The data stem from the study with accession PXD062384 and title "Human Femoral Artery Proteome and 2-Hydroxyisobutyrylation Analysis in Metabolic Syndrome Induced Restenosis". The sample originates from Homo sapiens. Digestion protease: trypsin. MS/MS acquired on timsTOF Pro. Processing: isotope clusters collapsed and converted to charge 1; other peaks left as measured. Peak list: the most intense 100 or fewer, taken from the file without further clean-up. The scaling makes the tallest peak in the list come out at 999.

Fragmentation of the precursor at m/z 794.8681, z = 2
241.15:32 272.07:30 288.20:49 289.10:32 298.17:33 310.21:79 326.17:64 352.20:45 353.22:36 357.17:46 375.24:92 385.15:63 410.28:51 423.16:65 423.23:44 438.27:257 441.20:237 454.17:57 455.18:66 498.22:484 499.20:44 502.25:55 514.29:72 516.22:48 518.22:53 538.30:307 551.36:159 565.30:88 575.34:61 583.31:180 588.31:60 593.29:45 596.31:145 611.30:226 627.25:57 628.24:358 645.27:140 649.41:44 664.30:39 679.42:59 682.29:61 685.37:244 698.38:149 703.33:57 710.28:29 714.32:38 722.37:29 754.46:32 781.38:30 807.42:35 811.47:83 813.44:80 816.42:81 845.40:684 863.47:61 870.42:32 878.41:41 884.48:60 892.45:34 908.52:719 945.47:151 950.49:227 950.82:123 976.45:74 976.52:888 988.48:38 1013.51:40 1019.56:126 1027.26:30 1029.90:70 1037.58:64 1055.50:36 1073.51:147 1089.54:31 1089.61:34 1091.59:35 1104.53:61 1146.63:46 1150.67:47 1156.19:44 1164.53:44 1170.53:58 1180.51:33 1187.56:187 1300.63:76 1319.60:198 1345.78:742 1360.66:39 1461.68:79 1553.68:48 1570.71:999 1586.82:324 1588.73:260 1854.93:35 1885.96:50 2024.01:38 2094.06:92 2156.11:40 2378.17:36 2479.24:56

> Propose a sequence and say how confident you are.
QC[Carbamidomethyl]LNEVC[Carbamidomethyl]FYSLR
Reliability: 99%

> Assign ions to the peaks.
272.07 b2-NH3, 288.20 y2, 289.10 b2, 357.17 int LNE, 385.15 b3-NH3, 498.22 b4-H2O, 499.20 b4-NH3, 516.22 b4, 538.30 y4, 627.25 b5-H2O, 628.24 b5-NH3, 645.27 b5, 685.37 y5, 845.40 y6, 1055.50 y8-H2O, 1073.51 y8, 1170.53 y9-NH3, 1187.56 y9, 1300.63 y10, 1588.73 parent